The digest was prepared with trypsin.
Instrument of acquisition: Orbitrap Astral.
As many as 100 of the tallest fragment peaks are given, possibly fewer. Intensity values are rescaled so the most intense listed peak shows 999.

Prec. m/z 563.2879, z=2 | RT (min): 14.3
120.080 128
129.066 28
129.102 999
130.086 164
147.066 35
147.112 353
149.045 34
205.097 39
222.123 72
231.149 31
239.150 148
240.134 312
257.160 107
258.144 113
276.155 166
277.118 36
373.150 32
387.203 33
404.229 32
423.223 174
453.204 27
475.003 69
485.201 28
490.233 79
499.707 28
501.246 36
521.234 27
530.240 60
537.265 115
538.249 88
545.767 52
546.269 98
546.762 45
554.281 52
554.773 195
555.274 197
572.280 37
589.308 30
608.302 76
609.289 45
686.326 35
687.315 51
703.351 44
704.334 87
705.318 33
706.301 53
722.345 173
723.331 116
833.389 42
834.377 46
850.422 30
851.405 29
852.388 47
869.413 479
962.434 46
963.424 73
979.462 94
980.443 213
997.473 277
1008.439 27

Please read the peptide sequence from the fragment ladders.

The precursor sits at m/z 563.2879 with charge 2+, so the neutral mass is 1124.561 Da.

The y series goes from the C-terminus, and its starting value is water plus a proton (19.018):
y1 147.112: +128.094 = K
y2 276.155: +129.043 = E
y3 423.223: +147.068 = F
y4 537.265: +114.042 = N
y5 608.302: +71.037 = A
y6 722.345: +114.043 = N
y7 869.413: +147.068 = F
y8 997.473: +128.060 = Q
Remaining mass between the last y ion and MH+: 128.10 = K

From a start of one proton (1.007), the b ions read from the N-terminal end:
b2 257.160: +256.153 = possibly K + Q (order not shown)
b3 404.229: +147.069 = F
b5 589.308: +185.079 = possibly A + N, or G + Q (order not shown)
b6 703.351: +114.043 = N
b7 850.422: +147.071 = F
b8 979.462: +129.040 = E
Between the last b ion and the whole peptide (MH+ - H2O): 128.10 = K

Matched peptide: KQFNANFEK. Calculated mass: 1124.561 Da.

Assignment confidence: 0.99
Peak assignments: 147.112 = y1+ | 276.155 = y2+ | 423.223 = y3+ | 537.265 = y4+ | 608.302 = y5+ | 722.345 = y6+ | 869.413 = y7+ | 997.473 = y8+ | 257.160 = b2+ | 404.229 = b3+ | 589.308 = b5+ | 703.351 = b6+ | 850.422 = b7+ | 979.462 = b8+ | 490.233 = b8++ | 129.102 = y1-H2O+ | 130.086 = y1-NH3+ | 258.144 = y2-H2O+ | 704.334 = y6-H2O+ | 705.318 = y6-NH3+ | 851.405 = y7-H2O+ | 852.388 = y7-NH3+ | 980.443 = y8-NH3+ | 239.150 = b2-H2O+ | 240.134 = b2-NH3+ | 387.203 = b3-NH3+ | 501.246 = b4-NH3+ | 572.280 = b5-NH3+ | 686.326 = b6-NH3+ | 833.389 = b7-NH3+ | 962.434 = b8-NH3+ | 554.281 = precursor-H2O++ | 554.773 = precursor-NH3++ | 277.118 = FE internal | 120.080 = F immonium | 555.274 = precursor-NH3++ M+1